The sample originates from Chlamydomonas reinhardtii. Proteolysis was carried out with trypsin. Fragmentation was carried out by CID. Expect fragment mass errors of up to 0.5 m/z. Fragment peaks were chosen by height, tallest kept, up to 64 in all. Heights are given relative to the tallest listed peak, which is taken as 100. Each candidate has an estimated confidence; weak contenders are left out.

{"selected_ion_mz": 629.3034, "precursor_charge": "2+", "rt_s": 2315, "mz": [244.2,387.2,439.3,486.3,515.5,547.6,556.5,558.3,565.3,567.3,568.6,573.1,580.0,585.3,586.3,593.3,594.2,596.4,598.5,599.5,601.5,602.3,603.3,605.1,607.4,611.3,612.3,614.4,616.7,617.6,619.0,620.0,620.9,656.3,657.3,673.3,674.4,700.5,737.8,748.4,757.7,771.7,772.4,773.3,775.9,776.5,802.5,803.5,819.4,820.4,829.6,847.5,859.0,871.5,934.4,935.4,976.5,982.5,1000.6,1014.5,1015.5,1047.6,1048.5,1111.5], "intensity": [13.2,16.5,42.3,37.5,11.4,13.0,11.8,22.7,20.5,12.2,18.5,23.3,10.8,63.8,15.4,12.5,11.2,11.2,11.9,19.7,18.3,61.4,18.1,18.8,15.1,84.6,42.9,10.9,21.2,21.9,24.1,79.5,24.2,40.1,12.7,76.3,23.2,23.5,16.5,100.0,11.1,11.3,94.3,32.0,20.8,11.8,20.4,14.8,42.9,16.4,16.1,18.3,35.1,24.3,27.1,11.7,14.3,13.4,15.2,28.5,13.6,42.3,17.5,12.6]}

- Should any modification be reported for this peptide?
  No, none.

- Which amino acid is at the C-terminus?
  Lysine (K).

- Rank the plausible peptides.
  - GAEEVVAYYEK [0.99]

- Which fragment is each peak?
  387.2 b4
439.3 y3
486.3 b5
565.3 y9^2
567.3 b6-H2O
585.3 b6
586.3 b6 M+1
602.3 y4
603.3 y4 M+1
620.0 precursor-H2O^2
656.3 b7
657.3 b7 M+1
673.3 y5
674.4 y5 M+1
772.4 y6
773.3 y6 M+1
819.4 b8
820.4 b8 M+1
871.5 y7
982.5 b9
1000.6 y8
1111.5 b10

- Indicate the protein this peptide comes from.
  Uncharacterized protein (CHLRE_05g236100v5, A0A2K3DST1), residues 54 to 64.

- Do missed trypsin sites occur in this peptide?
  There are none.

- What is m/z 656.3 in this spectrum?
  Peak m/z 656.3 -> b7: the first 7 residues (GAEEVVA), charge 1+.